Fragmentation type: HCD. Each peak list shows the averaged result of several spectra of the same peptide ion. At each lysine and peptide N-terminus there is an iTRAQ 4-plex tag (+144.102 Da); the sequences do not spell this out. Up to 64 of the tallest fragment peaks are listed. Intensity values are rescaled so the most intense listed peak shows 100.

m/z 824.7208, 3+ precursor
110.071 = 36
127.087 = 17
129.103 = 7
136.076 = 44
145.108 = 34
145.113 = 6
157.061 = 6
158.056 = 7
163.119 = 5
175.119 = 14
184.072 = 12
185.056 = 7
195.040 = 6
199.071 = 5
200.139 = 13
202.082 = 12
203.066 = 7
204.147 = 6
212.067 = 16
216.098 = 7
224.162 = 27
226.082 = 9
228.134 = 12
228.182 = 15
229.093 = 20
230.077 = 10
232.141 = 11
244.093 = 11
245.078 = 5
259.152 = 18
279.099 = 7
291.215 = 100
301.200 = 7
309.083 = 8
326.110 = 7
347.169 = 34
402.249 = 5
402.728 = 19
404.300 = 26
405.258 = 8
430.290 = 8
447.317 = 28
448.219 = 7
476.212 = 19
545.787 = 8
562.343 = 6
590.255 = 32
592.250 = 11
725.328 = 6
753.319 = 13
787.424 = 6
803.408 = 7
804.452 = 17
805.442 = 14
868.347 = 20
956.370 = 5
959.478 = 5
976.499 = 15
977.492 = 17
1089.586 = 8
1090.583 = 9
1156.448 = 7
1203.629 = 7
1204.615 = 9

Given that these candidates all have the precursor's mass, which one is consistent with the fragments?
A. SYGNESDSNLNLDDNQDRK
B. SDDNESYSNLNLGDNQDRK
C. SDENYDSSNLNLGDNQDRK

Option C, SDENYDSSNLNLGDNQDRK. Ion types: b and y; matched: 7 for A, 12 for B and 16 for C.

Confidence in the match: high
Peak annotations: 136.076: immonium Y, 145.108: tag ion, 184.072: SN-H2O internal, 185.056: DS-H2O internal, 200.139: NL-CO internal, 202.082: SN internal, 203.066: DS internal, 204.147: a1, 216.098: EN-CO internal, 224.162: y2^2, 226.082: EN-H2O internal, 228.134: NL internal, 230.077: DN internal, 232.141: b1, 244.093: EN internal, 245.078: DE internal, 279.099: YD internal, 291.215: y1, 347.169: b2, 402.728: y5^2, 430.290: y2-NH3, 447.317: y2, 448.219: a3, 476.212: b3, 562.343: y3, 590.255: b4, 725.328: a5, 753.319: b5, 787.424: y5-NH3, 804.452: y5, 805.442: y5 isotope, 868.347: b6, 959.478: y7-NH3, 976.499: y7, 977.492: y7 isotope, 1089.586: y8, 1090.583: y8 isotope, 1156.448: b9, 1203.629: y9, 1204.615: y9 isotope